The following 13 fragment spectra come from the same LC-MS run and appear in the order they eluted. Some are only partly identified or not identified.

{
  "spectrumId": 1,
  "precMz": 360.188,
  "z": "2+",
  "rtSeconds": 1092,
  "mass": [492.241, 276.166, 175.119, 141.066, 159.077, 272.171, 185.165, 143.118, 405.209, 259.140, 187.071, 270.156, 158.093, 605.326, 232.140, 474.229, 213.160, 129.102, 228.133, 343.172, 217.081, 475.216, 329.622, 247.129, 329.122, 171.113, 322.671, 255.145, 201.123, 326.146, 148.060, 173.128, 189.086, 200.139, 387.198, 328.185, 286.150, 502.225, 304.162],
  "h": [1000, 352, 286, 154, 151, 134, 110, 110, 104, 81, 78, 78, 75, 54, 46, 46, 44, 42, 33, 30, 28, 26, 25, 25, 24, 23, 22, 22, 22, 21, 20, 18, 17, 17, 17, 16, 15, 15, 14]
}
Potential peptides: {"GGISETR": 0.99}
Formula: C28H50N10O12 | Residues the ladder does not order: none
Ion assignments: int GI-CO at 143.118, y1-NH3 at 158.093, int GI at 171.113, int IS-CO at 173.128, y1 at 175.119, int SE-CO at 189.086, a3 at 200.139, int IS at 201.123, int SE at 217.081, b3 at 228.133, y2-NH3 at 259.140, y2 at 276.166, y6-H2O++ at 322.671, y3-H2O at 387.198, y3 at 405.209, y4-H2O at 474.229, y4-NH3 at 475.216, y4 at 492.241, y5 at 605.326

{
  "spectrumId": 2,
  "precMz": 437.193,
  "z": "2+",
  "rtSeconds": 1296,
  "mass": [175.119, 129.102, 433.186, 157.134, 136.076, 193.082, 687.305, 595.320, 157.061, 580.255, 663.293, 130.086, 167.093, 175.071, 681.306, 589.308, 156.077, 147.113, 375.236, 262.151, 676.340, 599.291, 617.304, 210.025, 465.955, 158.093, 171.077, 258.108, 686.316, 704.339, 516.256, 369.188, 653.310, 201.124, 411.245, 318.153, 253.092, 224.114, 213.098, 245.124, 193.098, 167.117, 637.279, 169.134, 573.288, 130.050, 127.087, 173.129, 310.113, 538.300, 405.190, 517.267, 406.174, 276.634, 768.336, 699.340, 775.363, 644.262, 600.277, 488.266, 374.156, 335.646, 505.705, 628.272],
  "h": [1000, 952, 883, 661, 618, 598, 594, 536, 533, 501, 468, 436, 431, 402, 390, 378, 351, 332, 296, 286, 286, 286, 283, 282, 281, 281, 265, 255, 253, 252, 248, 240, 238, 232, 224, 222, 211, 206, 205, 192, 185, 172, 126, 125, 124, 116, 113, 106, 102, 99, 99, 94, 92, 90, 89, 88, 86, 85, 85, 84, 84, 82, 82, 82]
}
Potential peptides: {"RM[Oxidation]EFTSS": 0.95}
Formula: C35H56N10O14S | Organism: Homo sapiens | Residues the ladder does not order: R1-E3
Ion assignments: y2-H2O at 175.071, y2 at 193.082, b3-CH4SO at 369.188, a3 at 405.190, b3 at 433.186, b4-CH4SO at 516.256, b4 at 580.255, b5-CH4SO at 617.304, a5 at 653.310, b5-H2O at 663.293, b5 at 681.306, b6-CH4SO at 704.339, b6 at 768.336

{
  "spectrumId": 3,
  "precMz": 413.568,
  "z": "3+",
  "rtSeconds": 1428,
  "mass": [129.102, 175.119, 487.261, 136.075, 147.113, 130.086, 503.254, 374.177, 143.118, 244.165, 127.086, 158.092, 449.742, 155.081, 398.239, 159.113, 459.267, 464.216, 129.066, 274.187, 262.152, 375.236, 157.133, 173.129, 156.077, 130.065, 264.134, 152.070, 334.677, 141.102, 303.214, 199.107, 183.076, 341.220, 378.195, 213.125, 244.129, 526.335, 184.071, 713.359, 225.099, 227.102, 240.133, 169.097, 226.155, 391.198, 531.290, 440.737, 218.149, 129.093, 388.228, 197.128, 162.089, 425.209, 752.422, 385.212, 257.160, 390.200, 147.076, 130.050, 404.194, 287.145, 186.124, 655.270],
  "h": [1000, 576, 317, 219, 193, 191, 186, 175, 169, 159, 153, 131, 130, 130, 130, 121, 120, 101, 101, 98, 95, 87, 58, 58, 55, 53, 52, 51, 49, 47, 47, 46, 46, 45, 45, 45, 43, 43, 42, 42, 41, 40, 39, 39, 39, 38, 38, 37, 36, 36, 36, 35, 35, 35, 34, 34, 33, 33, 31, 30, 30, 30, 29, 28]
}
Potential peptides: {"[Carbamyl]-SRSLPEKGPPK": 0.85}
Formula: C53H91N17O17 | Organism: Homo sapiens | Residues the ladder does not order: S1-R2, P5-E6
Ion assignments: y1-H2O at 129.102, y1-NH3 at 130.086, y1 at 147.113, y2-H2O at 226.155, y2 at 244.165, b2 at 287.145, y3 at 341.220, b3 at 374.177, y4 at 398.239, b8-H2O++ at 440.737, b8++ at 449.742, a4 at 459.267, b4 at 487.261, y5 at 526.335, b6 at 713.359, y7 at 752.422

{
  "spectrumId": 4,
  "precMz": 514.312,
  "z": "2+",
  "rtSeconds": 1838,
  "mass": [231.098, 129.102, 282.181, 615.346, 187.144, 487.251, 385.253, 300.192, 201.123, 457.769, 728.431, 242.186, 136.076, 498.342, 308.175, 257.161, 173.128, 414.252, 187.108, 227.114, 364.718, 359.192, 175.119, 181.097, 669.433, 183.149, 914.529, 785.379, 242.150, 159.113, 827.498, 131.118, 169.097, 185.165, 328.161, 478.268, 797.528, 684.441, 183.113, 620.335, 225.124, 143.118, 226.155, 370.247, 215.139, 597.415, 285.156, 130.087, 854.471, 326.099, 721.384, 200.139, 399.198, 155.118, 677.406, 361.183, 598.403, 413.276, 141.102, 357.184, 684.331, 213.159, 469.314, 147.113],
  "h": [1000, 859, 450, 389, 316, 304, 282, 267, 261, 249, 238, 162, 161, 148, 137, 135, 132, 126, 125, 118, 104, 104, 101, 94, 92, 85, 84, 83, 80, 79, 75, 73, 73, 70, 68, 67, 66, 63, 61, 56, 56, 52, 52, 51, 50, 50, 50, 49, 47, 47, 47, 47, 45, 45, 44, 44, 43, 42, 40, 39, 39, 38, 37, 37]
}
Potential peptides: {"LSVLKGAKPD": 0.99}
Formula: C46H82N12O14 | Organism: Homo sapiens | Residues the ladder does not order: G6-A7, P9-D10
Ion assignments: int SV-CO at 159.113, int SV-H2O at 169.097, a2 at 173.128, b2-H2O at 183.113, int VL-CO at 185.165, int SV at 187.108, int AK at 200.139, b2 at 201.123, int VL at 213.159, int KP at 226.155, y2 at 231.098, int LK at 242.186, int KGA at 257.161, b3-H2O at 282.181, b3 at 300.192, y6++ at 308.175, y3 at 359.192, y7++ at 364.718, int LKGA at 370.247, int KGAK at 385.253, b4 at 413.276, y8++ at 414.252, y9++ at 457.769, y5 at 487.251, y6 at 615.346, b7 at 669.433, y7 at 728.431, b8 at 797.528, y8 at 827.498, y9 at 914.529

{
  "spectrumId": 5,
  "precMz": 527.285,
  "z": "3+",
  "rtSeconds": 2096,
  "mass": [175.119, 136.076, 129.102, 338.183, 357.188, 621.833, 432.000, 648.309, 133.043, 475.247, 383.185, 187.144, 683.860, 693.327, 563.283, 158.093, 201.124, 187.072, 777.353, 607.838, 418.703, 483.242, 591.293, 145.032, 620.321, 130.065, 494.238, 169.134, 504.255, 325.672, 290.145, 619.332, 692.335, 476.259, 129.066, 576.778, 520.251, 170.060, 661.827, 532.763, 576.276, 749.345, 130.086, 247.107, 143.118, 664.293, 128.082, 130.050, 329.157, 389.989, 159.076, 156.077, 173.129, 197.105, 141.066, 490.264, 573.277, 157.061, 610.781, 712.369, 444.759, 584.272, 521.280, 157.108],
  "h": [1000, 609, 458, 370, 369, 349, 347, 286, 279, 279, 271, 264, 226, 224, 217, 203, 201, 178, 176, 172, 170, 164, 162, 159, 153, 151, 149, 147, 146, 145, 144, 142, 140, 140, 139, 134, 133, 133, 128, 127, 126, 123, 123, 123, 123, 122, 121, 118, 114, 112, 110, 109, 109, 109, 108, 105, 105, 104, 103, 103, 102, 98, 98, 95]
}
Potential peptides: {"GRQ[Deamidated]YLLRPQEYR": 0.55}
Ion assignments: imm Y at 136.076, y1-H2O at 157.108, y1-NH3 at 158.093, y1 at 175.119, b2-NH3 at 197.105, y2 at 338.183, b7++ at 444.759, precursor-H2O+++ at 521.280, b10++ at 621.833, y10++ at 683.860, y5 at 692.335

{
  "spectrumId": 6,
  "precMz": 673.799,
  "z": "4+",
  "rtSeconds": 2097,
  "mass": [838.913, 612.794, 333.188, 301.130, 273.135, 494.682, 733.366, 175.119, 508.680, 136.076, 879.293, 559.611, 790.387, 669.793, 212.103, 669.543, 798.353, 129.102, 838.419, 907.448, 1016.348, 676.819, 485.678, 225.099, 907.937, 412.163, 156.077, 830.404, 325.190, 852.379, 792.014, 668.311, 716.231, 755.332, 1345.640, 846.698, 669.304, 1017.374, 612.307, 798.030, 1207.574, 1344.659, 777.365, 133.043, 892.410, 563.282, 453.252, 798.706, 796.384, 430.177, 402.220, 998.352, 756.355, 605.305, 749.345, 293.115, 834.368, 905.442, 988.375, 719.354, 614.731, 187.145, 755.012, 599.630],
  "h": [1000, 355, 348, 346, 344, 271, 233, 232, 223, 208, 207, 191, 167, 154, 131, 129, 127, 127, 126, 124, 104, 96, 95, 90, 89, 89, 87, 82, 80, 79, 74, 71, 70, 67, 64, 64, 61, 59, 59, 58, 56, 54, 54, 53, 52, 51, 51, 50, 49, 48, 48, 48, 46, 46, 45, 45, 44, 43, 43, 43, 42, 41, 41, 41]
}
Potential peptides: {"HYEC[Carbamidomethyl]SSDHPNLQPYLSRC[Carbamidomethyl]N[Deamidated]SAR": 0.95}
Formula: C111H166N36O39S2 | Organism: Homo sapiens | Residues the ladder does not order: C4-D7, P13-N19, S20-A21
Ion assignments: imm C(cam) at 133.043, imm Y at 136.076, y1 at 175.119, int PN at 212.103, a2 at 273.135, int YE at 293.115, b2 at 301.130, int PNL at 325.190, y3 at 333.188, b3-H2O at 412.163, b3 at 430.177, b8++ at 508.680, y14+++ at 559.611, y15+++ at 605.305, y10++ at 612.794, y11-NH3++ at 668.311, precursor-NH3++++ at 669.543, precursor-NH3++++ isotope at 669.793, y11++ at 676.819, y12++ at 733.366, y19+++ at 755.012, y13++ at 790.387, y14-NH3++ at 830.404, y14++ at 838.913, y21+++ at 852.379, b7 at 879.293, y15++ at 907.448, b8-H2O at 998.352, b8 at 1016.348

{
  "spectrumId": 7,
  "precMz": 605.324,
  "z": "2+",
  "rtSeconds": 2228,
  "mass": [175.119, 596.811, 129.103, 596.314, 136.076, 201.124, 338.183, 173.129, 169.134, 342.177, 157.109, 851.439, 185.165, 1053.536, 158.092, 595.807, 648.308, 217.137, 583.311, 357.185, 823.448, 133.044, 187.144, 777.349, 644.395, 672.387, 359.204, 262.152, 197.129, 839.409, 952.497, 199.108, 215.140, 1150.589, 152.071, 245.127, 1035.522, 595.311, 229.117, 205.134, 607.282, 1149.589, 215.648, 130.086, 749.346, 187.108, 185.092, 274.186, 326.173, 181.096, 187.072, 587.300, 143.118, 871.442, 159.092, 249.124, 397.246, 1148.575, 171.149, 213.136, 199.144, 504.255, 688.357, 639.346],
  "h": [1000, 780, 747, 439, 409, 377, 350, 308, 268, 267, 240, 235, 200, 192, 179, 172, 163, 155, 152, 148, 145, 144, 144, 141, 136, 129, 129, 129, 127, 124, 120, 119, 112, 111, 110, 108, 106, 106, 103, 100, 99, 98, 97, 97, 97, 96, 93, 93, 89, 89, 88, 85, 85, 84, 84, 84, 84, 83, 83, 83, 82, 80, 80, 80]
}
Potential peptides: {"RTLGP[Oxidation]FYPSR": 0.60}
Ion assignments: imm Y at 136.076, y1-H2O at 157.109, y1-NH3 at 158.092, y1 at 175.119, y2-NH3 at 245.127, y2 at 262.152, y3-NH3 at 342.177, y3 at 359.204, y4-H2O at 504.255, precursor-H2O++ at 596.314, precursor-NH3++ at 596.811, a7 at 823.448, y7 at 839.409, b7 at 851.439, y8 at 952.497, b9 at 1035.522, y9 at 1053.536

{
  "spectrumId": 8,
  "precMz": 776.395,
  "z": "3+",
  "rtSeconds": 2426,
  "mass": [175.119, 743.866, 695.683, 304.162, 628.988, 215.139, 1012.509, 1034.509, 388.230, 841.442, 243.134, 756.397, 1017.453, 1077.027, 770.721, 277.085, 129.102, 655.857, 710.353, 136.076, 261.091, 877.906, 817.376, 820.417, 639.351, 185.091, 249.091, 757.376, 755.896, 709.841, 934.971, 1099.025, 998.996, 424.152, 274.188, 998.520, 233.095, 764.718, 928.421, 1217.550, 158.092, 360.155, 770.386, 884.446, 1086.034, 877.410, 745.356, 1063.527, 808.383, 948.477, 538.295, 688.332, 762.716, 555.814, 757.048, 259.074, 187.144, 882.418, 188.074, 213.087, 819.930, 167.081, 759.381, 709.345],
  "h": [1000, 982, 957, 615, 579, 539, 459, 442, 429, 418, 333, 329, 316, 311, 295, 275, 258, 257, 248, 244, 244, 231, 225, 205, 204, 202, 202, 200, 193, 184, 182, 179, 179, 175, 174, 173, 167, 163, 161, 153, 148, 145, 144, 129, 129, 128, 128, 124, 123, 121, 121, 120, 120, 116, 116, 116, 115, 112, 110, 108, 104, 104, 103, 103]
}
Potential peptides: {"LEAELREIRAEAEQ[Deamidated]QQQER": 0.95}
Formula: C95H159N31O37 | Organism: Homo sapiens | Residues the ladder does not order: L1-E2, A3-R6, I8-R9, A10-E11, A12-E13
Ion assignments: y1-NH3 at 158.092, y1 at 175.119, a2 at 215.139, b2 at 243.134, y2 at 304.162, b9++ at 555.814, b11++ at 655.857, y5 at 688.332, y17+++ at 695.683, y12++ at 743.866, b13++ at 755.896, b13++ isotope at 756.397, precursor-H2O+++ at 770.386, precursor-NH3+++ at 770.721, y13++ at 808.383, y6 at 817.376, b14++ at 820.417, b7 at 841.442, b15++ at 884.446, b16++ at 948.477, y16-NH3++ at 998.996, b17++ at 1012.509, y8 at 1017.453, y17-NH3++ at 1034.509, b18++ at 1077.027, y18-NH3++ at 1099.025, y10 at 1217.550

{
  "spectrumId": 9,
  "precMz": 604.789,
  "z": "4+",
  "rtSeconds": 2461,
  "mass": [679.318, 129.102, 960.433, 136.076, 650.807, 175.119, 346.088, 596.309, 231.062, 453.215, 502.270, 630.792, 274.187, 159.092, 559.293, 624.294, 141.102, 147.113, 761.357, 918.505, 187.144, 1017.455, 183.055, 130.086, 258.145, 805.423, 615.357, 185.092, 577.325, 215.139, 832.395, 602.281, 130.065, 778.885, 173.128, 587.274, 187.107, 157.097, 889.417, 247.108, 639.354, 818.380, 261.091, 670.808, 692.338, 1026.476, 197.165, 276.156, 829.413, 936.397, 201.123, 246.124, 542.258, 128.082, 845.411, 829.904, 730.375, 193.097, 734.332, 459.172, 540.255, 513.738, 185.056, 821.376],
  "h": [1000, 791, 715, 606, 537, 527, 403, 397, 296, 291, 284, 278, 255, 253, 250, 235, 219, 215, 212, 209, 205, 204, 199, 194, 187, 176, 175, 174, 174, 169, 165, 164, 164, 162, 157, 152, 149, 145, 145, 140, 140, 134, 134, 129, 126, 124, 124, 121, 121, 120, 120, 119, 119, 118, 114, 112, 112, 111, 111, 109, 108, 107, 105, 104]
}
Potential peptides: unassigned

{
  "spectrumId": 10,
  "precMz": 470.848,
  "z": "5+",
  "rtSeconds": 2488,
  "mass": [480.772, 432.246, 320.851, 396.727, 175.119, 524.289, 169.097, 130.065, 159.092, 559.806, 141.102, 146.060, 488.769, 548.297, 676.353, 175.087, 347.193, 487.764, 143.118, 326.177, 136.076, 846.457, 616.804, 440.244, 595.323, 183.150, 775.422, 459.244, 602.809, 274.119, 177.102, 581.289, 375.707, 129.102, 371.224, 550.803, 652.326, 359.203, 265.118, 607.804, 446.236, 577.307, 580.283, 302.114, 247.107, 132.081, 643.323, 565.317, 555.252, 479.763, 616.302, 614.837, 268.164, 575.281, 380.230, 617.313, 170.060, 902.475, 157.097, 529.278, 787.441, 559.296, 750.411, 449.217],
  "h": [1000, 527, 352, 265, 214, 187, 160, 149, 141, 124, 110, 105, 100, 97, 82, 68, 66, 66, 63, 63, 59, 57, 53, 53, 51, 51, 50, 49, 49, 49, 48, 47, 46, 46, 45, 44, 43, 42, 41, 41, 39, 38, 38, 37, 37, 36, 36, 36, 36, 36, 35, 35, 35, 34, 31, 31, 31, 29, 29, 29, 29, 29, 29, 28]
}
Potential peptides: {"EYRKPIDW[Oxidation]GAASPAVQSFRR": 0.70}
Ion assignments: imm Y at 136.076, int PA-CO at 141.102, imm W at 159.092, int PA at 169.097, y1 at 175.119, a2 at 265.118, int PAV at 268.164, y8+++ at 320.851, y5++ at 347.193, y6++ at 396.727, y7++ at 432.246, b3 at 449.217, y8++ at 480.772, y9++ at 524.289, y4-NH3 at 548.297, y10-H2O++ at 550.803, b4-H2O at 559.296, y10++ at 559.806, y4 at 565.317, b4 at 577.307, b9++ at 581.289, y11++ at 595.323, b10-H2O++ at 607.804, y12-H2O++ at 614.837, b10++ at 616.804, b11-H2O++ at 643.323, b11++ at 652.326, y5-NH3 at 676.353, y6-NH3 at 775.422, b6 at 787.441, y7-NH3 at 846.457, b7 at 902.475

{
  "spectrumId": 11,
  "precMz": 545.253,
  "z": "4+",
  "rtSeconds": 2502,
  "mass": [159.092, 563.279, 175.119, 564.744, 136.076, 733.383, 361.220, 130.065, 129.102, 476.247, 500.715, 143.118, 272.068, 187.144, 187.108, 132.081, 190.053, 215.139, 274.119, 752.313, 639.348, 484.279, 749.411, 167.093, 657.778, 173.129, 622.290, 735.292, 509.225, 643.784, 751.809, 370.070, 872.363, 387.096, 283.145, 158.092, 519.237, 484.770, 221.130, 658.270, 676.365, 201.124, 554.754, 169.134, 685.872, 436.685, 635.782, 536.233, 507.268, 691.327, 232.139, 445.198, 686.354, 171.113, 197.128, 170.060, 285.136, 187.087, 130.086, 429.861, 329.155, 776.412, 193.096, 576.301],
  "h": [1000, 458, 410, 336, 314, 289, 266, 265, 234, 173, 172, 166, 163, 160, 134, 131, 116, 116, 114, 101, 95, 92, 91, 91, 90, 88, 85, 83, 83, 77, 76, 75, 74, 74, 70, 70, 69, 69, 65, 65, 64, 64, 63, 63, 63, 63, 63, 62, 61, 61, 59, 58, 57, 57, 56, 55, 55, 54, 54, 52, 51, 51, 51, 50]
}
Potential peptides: {"RGDYAD[Carbamidomethyl]HQQWMGLSDSVR": 0.30, "[Carbamidomethyl]-RGDYADHQQWMGLSDSVR": 0.20, "RGDYADH[Carbamidomethyl]QQWMGLSDSVR": 0.20}
Ion assignments, assuming the first: imm Y at 136.076, int GL-CO at 143.118, y1-NH3 at 158.092, imm W at 159.092, int GL at 171.113, int LS-CO at 173.129, y1 at 175.119, int SV at 187.108, int LS at 201.124, b3 at 329.155, y3 at 361.220, b7++ at 436.685, y4 at 476.247, b8++ at 500.715, y5 at 563.279, b9++ at 564.744, b10++ at 657.778, y6 at 676.365, y7 at 733.383, b6 at 735.292, b12++ at 751.809, b12++ isotope at 752.313, b7 at 872.363

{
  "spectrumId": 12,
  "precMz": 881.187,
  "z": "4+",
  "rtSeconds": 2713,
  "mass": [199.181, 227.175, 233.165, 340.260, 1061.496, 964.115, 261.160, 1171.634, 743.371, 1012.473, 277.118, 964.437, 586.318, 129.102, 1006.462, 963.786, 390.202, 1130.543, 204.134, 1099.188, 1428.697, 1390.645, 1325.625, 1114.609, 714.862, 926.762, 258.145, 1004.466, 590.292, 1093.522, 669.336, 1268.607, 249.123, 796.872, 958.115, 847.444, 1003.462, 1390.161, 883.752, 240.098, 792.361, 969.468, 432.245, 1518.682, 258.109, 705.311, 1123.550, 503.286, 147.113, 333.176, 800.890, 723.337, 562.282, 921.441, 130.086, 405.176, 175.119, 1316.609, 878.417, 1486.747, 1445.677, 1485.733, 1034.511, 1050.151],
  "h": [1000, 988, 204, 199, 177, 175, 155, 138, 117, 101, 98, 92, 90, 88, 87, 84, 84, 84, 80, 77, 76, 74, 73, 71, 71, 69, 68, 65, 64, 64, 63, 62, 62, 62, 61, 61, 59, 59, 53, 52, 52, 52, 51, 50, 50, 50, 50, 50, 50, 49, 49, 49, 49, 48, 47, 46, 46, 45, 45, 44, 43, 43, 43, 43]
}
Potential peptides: {"IIIFEQENFQGHSHELNGPC[Carbamidomethyl]PNLK[Carbamidomethyl]ETGVEK": 0.25, "IIIFEQENFQGHSHELNGPC[Carbamidomethyl]PNLKE[Carbamidomethyl]TGVEK": 0.10, "IIIFEQENFQGHSHELNGPC[Carbamidomethyl]PNLKETGVE[Carbamidomethyl]K": 0.05}
Ion assignments, assuming the first: y1-H2O at 129.102, y1-NH3 at 130.086, y1 at 147.113, a2 at 199.181, b2 at 227.175, int IF-CO at 233.165, int EQ-H2O at 240.098, int FE-CO at 249.123, int EQ at 258.109, y2-H2O at 258.145, int IF at 261.160, int FE at 277.118, b3 at 340.260, int IFE at 390.202, int FEQ at 405.176, y4 at 432.245, int IIFE at 503.286, y10++ at 586.318, y12++ at 714.862, y13++ at 743.371, y7 at 847.444, y23+++ at 883.752, y24+++ at 926.762, y25+++ at 969.468, y26+++ at 1012.473, y27+++ at 1061.496, y19-NH3++ at 1093.522, y28+++ at 1099.188, y20++ at 1130.543, y10 at 1171.634, y23-NH3++ at 1316.609, y12 at 1428.697, y13 at 1485.733, y13 isotope at 1486.747

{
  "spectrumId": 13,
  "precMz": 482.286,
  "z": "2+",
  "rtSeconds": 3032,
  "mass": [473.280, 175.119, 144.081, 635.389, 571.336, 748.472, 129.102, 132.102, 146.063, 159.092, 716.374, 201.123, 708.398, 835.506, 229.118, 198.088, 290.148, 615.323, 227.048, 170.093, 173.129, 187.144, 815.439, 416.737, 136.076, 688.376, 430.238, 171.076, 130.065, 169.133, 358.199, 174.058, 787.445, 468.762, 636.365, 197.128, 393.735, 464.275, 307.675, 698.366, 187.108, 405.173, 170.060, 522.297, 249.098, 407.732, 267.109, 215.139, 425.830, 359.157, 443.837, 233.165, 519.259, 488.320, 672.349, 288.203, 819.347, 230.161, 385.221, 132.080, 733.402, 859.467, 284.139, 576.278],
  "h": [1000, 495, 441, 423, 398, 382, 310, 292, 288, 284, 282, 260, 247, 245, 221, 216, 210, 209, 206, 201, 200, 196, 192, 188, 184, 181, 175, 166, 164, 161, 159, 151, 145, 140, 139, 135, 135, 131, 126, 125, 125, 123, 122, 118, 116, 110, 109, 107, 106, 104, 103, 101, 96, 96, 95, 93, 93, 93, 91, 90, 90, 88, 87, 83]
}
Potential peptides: {"QSLFRTVL": 0.99}
Formula: C44H74N12O12 | Organism: Homo sapiens | Residues the ladder does not order: R5-T6
Ion assignments: y1 at 132.102, b2-H2O at 198.088, b5-H2O++ at 307.675, b6-H2O++ at 358.199, b7-H2O++ at 407.732, b7++ at 416.737, precursor-H2O++ at 473.280, y4 at 488.320, b5-NH3 at 615.323, y5 at 635.389, b6-NH3 at 716.374, b6 at 733.402, y6 at 748.472, b7-NH3 at 815.439, y7 at 835.506

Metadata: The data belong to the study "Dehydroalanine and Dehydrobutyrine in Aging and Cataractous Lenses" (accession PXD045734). Organism(s): Homo sapiens. Conditions of this sample: material: lens fiber cells; extract: urea-insoluble fraction; lens region: cortex. Protease: trypsin. Instrument: Q Exactive, HCD.